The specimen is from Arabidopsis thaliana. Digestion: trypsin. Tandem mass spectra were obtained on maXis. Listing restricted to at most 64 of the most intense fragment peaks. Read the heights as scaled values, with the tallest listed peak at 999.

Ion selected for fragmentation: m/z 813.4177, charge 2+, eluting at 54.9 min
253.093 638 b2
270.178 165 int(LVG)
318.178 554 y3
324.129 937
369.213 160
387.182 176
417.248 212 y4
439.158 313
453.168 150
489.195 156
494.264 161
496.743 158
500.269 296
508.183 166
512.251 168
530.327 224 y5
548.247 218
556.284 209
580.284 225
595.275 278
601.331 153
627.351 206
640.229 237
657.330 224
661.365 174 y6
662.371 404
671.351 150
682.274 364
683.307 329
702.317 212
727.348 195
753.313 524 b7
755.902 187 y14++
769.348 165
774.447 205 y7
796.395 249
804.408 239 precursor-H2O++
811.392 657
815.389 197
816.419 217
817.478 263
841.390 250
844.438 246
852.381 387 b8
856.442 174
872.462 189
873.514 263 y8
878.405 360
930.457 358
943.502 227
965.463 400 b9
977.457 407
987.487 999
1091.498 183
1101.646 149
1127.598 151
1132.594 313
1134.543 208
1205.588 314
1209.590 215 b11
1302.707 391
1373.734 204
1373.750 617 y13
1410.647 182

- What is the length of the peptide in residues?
  It has 15 residues.

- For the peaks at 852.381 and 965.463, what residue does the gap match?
  The observed gap, 113.082, agrees with the residue mass of leucine or isoleucine (L/I), 113.084.

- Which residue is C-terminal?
  The residue is lysine (K).

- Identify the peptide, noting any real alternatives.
  1. DHTDANVVIMLVGNK: confident, 99%
Probably mixed in: GSSGEAFGSSVTFSFR, charge 2, m/z 811.88; its peaks: b6 489.195 | y4 556.284 | y5 657.330 | y8 930.457 | y9 987.487 | y11 1205.588